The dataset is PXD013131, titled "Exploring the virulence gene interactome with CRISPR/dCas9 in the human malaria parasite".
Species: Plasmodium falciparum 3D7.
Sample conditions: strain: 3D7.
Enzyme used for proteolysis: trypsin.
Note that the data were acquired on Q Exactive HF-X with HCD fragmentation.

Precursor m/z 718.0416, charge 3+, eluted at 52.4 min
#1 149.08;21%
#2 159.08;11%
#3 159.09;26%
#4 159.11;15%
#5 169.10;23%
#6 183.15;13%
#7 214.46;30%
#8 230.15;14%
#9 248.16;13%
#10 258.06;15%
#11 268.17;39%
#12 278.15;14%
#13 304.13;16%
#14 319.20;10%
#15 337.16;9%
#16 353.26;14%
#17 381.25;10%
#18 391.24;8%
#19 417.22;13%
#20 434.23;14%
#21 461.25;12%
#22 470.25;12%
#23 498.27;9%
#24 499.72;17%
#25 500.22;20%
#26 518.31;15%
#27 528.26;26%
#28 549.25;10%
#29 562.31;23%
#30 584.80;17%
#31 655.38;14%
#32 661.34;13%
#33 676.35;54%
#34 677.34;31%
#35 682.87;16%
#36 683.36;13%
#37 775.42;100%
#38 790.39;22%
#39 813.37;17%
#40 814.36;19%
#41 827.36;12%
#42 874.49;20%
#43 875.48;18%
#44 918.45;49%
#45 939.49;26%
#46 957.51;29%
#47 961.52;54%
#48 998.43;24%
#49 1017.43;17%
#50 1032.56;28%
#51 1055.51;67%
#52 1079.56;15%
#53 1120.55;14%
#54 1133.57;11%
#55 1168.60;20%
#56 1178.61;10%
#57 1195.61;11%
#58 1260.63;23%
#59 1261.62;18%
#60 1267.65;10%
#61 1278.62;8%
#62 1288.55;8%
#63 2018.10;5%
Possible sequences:
- KTPTNINTSYASVVNGNIMK - near certain, 99%
PTMs: none; Chemical formula: C92H154N26O31S; Precursor mass error: +1.7 ppm; Share of listed intensity explained: 38%; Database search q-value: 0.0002; Source protein: Uncharacterized protein (PF3D7_1036900, A0A143ZYL5); Protein positions: 567-586; Species: Plasmodium falciparum; Order not shown by the fragments: K1-T2, P3-I6, N7-S9, G16-N17, M19-K20
What each peak is: b2 (230.15); y2 (278.15); y3 (391.24); b9-H2O(2+) (470.25); y5 (562.31); b6 (655.38); y6 (676.35); y13-H2O(2+) (683.36); y7 (775.42); y8 (874.49); b9-H2O (939.49); b9 (957.51); y9 (961.52); y10 (1032.56); b10 (1120.55); y11-NH3 (1178.61); y11 (1195.61); b12-H2O (1260.63); b12-NH3 (1261.62); b12 (1278.62)